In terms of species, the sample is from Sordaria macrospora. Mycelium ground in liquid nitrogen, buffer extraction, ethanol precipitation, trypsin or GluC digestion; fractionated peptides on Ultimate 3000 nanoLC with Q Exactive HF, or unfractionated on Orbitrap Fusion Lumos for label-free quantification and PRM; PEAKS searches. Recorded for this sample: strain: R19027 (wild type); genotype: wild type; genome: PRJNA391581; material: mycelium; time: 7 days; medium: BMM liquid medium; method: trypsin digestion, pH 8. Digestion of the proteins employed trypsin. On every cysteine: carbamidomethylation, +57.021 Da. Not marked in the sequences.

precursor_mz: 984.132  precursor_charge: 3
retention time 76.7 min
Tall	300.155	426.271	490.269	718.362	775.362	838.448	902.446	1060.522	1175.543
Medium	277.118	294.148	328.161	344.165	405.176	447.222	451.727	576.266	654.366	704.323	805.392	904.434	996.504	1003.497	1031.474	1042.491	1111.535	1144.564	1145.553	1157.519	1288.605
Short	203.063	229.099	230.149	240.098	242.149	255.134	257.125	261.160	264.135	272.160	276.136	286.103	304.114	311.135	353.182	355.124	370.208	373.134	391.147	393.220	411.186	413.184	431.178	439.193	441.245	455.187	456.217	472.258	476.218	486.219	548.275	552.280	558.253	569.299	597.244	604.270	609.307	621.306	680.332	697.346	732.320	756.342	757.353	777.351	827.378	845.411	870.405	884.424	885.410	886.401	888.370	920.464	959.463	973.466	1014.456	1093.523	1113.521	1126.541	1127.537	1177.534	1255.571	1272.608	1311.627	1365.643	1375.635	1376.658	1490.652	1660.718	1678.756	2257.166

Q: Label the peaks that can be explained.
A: internal-PM at 229.099 | y2-CH4SO at 230.149 | internal-QL at 242.149 | internal-QQ at 257.125 | internal-LF at 261.160 | a3 at 272.160 | y2-H2O at 276.136 | y2-NH3 at 277.118 | internal-STD-H2O at 286.103 | y2 at 294.148 | b3 at 300.155 | internal-STD at 304.114 | internal-QAQ at 328.161 | internal-PVM[Oxidation] at 344.165 | internal-QQL at 370.208 | internal-STDS at 391.147 | y3 at 393.220 | internal-FEQ at 405.176 | internal-PSPM at 413.184 | y4-CH4SO at 426.271 | internal-DSID at 431.178 | internal-AQQL at 441.245 | b4 at 447.222 | y8^2 at 451.727 | internal-QAQQ at 456.217 | y4-H2O at 472.258 | y4 at 490.269 | b5-H2O at 558.253 | b5 at 576.266 | internal-PSPMPV at 609.307 | y5 at 621.306 | y6-CH4SO at 654.366 | b6 at 704.323 | y6 at 718.362 | b7-H2O at 757.353 | b7 at 775.362 | y7 at 805.392 | y8-CH4SO at 838.448 | b8-H2O at 885.410 | b8-NH3 at 886.401 | y8 at 902.446 | y9 at 1003.497 | b9-NH3 at 1014.456 | b9 at 1031.474 | y10 at 1060.522 | b10-H2O at 1126.541 | b10-NH3 at 1127.537 | b10 at 1144.564 | y11-H2O at 1157.519 | y11 at 1175.543 | b11 at 1272.608 | y16 at 1678.756

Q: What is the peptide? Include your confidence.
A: DALFEQAQQLQSTDSIDGTPSPMPVM[Oxidation]K 0.99

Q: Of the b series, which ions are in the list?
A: b3, b4, b5, b6, b7, b9, b10 and b11.

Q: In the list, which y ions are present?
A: y2, y3, y4, y5, y6, y7, y8, y9, y10, y11 and y16.